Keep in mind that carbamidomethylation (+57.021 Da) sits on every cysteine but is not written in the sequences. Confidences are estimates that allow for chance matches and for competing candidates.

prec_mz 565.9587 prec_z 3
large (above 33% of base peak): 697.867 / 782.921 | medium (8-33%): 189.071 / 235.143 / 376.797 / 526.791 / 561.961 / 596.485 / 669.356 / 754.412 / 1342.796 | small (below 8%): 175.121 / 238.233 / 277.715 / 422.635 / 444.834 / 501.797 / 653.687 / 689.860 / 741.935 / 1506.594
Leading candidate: MGIGGLDREFNAIFR (highly likely, 90%)
Calculated monoisotopic mass: 1694.8563 Da; Error: -1.2 ppm; Explained intensity: 70%; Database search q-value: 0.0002; Neutral mass: 1694.854 Da; Order taken from the database: G5-D7, R8-F14
Ions assigned:
y1: 175.121
b2: 189.071
y8²⁺: 526.791
y11²⁺: 669.356
y12²⁺: 697.867
y13²⁺: 754.412
y14²⁺: 782.921

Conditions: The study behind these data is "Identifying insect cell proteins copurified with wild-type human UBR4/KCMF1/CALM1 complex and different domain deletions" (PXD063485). Material from Trichoplusia ni was analysed. The sample: strain: High Five cells; material: purified recombinant human UBR4/KCMF1/CALM1 complex with copurified insect proteins; extract: HisTrap affinity and size-exclusion purification. The protease here was trypsin. Fragment spectra were generated by HCD and measured on Orbitrap Exploris 480.